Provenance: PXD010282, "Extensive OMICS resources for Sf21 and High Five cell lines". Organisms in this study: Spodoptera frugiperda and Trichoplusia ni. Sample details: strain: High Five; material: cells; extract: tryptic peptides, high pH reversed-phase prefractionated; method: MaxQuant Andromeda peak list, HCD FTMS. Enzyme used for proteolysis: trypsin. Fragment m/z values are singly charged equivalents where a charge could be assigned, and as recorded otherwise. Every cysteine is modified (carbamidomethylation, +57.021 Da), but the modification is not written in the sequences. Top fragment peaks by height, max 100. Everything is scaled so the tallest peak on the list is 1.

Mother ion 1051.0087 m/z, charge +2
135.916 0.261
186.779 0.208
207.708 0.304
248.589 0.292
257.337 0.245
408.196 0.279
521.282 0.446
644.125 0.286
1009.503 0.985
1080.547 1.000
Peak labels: 408.20 [y3] | 521.28 [y4] | 1009.50 [y8] | 1080.55 [y9]
Candidate: FINSGQTCIAPDYILCTK - 0.60